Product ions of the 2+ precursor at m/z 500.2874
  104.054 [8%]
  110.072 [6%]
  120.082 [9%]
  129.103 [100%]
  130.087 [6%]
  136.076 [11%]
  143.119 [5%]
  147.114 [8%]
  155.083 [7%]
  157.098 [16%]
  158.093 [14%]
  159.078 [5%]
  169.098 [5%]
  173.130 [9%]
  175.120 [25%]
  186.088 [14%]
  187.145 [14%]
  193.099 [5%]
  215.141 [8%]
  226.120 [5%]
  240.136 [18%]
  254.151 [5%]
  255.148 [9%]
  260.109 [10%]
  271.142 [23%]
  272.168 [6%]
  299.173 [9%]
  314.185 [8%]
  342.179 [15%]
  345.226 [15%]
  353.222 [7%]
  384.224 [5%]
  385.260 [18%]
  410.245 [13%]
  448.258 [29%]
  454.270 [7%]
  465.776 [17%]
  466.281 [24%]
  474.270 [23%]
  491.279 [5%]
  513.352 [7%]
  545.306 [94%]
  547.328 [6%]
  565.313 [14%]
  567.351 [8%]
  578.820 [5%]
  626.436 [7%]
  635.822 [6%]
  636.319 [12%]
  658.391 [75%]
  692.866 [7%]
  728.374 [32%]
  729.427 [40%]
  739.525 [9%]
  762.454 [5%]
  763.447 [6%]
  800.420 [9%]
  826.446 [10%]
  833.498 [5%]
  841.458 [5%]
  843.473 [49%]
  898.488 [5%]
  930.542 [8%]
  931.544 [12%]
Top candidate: GVNALAEAVR (confidence 99%)
PTMs: none; Precursor error: +9.3 ppm; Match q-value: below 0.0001; From protein: Chaperonin GroEL (groEL, A0A8S0XW11); Position in protein: 18-27; Species: Acididesulfobacillus acetoxydans
Identified fragments: 175.120 -> y1 | 345.226 -> y3 | 474.270 -> y4 | 545.306 -> y5 | 658.391 -> y6 | 729.427 -> y7 | 843.473 -> y8 | 157.098 -> b2 | 271.142 -> b3 | 342.179 -> b4 | 158.093 -> y1-NH3 | 826.446 -> y8-NH3 | 129.103 -> a2 | 314.185 -> a4 | 491.279 -> parent-H2O++ | 186.088 -> internal NA | 299.173 -> internal NAL

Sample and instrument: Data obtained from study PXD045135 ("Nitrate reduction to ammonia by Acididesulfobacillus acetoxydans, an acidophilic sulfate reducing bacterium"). Species of origin: Acididesulfobacillus acetoxydans. Sample details: strain: DSM 29876; material: cells; medium: anoxic basal medium with glycerol and yeast extract; time: mid-exponential phase; treatment: nitrate as electron acceptor (20 mM nitrate). Digestion of the proteins employed trypsin. Peptides were fragmented with HCD and the spectra were recorded on Orbitrap Exploris 480.